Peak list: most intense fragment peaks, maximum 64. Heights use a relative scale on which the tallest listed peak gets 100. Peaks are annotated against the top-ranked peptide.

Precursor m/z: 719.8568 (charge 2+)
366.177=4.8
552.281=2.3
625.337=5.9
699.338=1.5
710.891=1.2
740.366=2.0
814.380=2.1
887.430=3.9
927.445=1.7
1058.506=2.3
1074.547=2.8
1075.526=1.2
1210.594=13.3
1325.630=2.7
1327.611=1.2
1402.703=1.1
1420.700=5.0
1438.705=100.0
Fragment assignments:
- 625.34: y5
- 740.37: y6
- 887.43: y7
- 1210.59: y9
- 1325.63: y10
- 366.18: b3
- 552.28: b4
- 699.34: b5
- 814.38: b6
- 927.45: b7
- 1058.51: b8
- 1438.71: p
Peptide: LDHK(+58.01)FDLMYAK (more likely than not, 75%)

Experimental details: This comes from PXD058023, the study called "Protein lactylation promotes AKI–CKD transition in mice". Sampled organism(s): Mus musculus. Sample details: material: kidney. Digestion protease: trypsin. Acquired on timsTOF Pro. Fragment m/z values are singly charged equivalents where a charge could be assigned, and as recorded otherwise.